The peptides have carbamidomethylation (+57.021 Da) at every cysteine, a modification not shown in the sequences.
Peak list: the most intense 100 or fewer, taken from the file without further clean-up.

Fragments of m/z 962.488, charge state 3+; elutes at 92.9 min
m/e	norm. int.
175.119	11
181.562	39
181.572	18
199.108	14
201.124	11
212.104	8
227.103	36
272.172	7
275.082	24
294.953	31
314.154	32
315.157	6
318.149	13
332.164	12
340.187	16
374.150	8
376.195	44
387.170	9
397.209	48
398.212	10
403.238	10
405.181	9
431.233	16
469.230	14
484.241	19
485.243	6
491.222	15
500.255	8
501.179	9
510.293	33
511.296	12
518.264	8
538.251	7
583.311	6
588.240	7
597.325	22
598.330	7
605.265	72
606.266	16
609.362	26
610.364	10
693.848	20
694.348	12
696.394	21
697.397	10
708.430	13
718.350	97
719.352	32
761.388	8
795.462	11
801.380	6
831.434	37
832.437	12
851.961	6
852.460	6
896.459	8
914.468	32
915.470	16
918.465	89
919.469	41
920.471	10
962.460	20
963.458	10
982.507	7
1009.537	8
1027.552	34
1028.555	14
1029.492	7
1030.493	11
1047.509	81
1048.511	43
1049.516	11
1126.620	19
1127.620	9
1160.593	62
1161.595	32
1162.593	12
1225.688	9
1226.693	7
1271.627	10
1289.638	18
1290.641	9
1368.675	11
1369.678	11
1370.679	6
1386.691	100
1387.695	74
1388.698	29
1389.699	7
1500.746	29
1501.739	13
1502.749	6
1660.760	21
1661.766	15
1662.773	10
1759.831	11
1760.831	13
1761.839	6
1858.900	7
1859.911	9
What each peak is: 175.119 -> y1+, 376.195 -> y3+, 491.222 -> y4+, 605.265 -> y5+, 718.350 -> y6+, 831.434 -> y7+, 918.465 -> y8+, 1047.509 -> y9+, 1160.593 -> y10+, 1289.638 -> y11+, 1386.691 -> y12+, 693.848 -> y12++, 1660.760 -> y14+, 1759.831 -> y15+, 1858.900 -> y16+, 201.124 -> b2+, 332.164 -> b3+, 431.233 -> b4+, 518.264 -> b5+, 914.468 -> b8+, 1027.552 -> b9+, 1126.620 -> b10+, 1225.688 -> b11+, 588.240 -> y5-NH3+, 1029.492 -> y9-H2O+, 1271.627 -> y11-H2O+, 314.154 -> b3-H2O+, 500.255 -> b5-H2O+, 896.459 -> b8-H2O+, 1009.537 -> b9-H2O+, 403.238 -> a4+, 199.108 -> internal PE-CO, 212.104 -> internal NP, 227.103 -> internal PE, 275.082 -> internal CN, 318.149 -> internal SMV, 340.187 -> internal PEL, 374.150 -> internal VCN, 397.209 -> internal PEK[Acetyl], 405.181 -> internal SMVS, 469.230 -> internal PELE, 484.241 -> internal SPEK[Acetyl], 501.179 -> internal CNPE, 510.293 -> internal PEK[Acetyl]I, 609.362 -> internal PEK[Acetyl]IV, 708.430 -> internal PEK[Acetyl]IVV, 315.157 -> b3-H2O+ isotope, 398.212 -> internal PEK[Acetyl] isotope, 485.243 -> internal SPEK[Acetyl] isotope, 511.296 -> internal PEK[Acetyl]I isotope, 606.266 -> y5+ isotope, 610.364 -> internal PEK[Acetyl]IV isotope, 694.348 -> y12++ isotope, 719.352 -> y6+ isotope, 832.437 -> y7+ isotope, 915.470 -> b8+ isotope, 919.469 -> y8+ isotope, 920.471 -> y8+ 2nd isotope, 1028.555 -> b9+ isotope, 1048.511 -> y9+ isotope, 1049.516 -> y9+ 2nd isotope, 1127.620 -> b10+ isotope, 1161.595 -> y10+ isotope, 1162.593 -> y10+ 2nd isotope, 1226.693 -> b11+ isotope, 1290.641 -> y11+ isotope, 1387.695 -> y12+ isotope, 1388.698 -> y12+ 2nd isotope, 1389.699 -> y12+ 3rd isotope, 1661.766 -> y14+ isotope, 1662.773 -> y14+ 2nd isotope, 1760.831 -> y15+ isotope, 1761.839 -> y15+ 2nd isotope, 1859.911 -> y16+ isotope
Peptide call: ISMVSPEK[Acetyl]IVVCNPELESLINDSNR
Posterior probability: 99%
Alternative assignments: none in contention
Chemical formula: C122H205N33O43S2 | Theoretical neutral mass: 2884.4310 Da | Explained intensity: 83% | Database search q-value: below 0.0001 | Precursor neutral mass: 2884.442 Da

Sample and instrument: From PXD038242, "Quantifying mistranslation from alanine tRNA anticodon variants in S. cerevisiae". The sample analysed here came from Saccharomyces cerevisiae. Sample details: material: cells; medium: medium lacking leucine and uracil. Digestion protease: trypsin. Mass spectrometer Orbitrap Eclipse, fragmentation HCD.